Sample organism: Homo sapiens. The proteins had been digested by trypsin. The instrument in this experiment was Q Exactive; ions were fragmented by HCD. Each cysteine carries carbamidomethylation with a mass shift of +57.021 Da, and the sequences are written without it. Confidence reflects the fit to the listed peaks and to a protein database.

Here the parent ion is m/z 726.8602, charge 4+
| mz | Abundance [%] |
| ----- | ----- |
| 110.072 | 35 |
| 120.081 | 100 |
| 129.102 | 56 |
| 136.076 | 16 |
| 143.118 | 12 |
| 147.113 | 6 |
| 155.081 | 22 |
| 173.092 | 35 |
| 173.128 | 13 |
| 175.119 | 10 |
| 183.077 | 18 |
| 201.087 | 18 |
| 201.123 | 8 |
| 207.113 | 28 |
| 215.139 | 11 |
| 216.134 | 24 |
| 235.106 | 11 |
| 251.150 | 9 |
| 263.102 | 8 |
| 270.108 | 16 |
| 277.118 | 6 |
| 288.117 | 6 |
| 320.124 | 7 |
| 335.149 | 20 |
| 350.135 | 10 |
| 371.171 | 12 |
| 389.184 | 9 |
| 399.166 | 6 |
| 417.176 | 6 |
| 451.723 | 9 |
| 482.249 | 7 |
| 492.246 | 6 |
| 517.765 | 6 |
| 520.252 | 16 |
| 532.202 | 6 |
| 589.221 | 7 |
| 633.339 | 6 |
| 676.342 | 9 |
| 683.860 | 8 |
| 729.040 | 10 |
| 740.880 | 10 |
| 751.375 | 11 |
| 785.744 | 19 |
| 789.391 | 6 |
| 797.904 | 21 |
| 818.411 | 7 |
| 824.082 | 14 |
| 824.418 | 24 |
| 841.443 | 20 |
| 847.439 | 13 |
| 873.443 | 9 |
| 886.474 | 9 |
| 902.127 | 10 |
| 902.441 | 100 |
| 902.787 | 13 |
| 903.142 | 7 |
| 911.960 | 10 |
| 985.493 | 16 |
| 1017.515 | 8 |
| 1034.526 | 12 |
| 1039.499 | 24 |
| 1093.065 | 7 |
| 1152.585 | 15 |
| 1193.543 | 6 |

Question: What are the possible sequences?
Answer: EASFDGISKFEVNNTILHPEIVECR
Reliability: very strong

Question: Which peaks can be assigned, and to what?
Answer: 175.119 [y1 +R]; 335.149 [y2 +C]; 676.342 [y5 +IVE]; 902.441 [y7 +PE]; 451.723 [y7++]; 1039.499 [y8 +H]; 520.252 [y8++]; 1152.585 [y9 +L]; 633.339 [y10++ +I]; 683.860 [y11++ +T]; 740.880 [y12++ +N]; 797.904 [y13++ +N]; 847.439 [y14++ +V]; 911.960 [y15++ +E]; 985.493 [y16++ +F]; 1093.065 [y18++ +SK]; 729.040 [y18+++]; 785.744 [y20+++ +GI]; 824.082 [y21+++ +D]; 902.127 [y23+++ +SF]; 201.087 [b2 +EA]; 288.117 [b3 +S]; 789.391 [y13-NH3++]; 183.077 [b2-H2O]; 270.108 [b3-H2O]; 417.176 [b4-H2O]; 532.202 [b5-H2O]; 589.221 [b6-H2O]; 1193.543 [b11-H2O]; 173.092 [a2]; 173.128 [IS-CO internal]; 201.123 [IS internal]; 207.113 [SF-CO internal]; 215.139 [TI internal]; 216.134 [SK internal]; 235.106 [SF internal]; 251.150 [LH internal]; 263.102 [FD internal]; 277.118 [FE internal]; 320.124 [FDG internal]; 350.135 [SFD internal]; 492.246 [SKFE internal]; 110.072 [imm. H]; 120.081 [imm. F]; 824.418 [y21+++ M+1]

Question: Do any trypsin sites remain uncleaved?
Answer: Number missed: 1, directly after K9.

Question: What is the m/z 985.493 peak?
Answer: m/z 985.493 corresponds to y16++, i.e. the last 16 residues (FEVNNTILHPEIVECR), charge 2+.

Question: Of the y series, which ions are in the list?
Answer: y1, y2, y5, y7, y8, y9, y10, y11, y12, y13, y14, y15, y16, y18, y20, y21 and y23.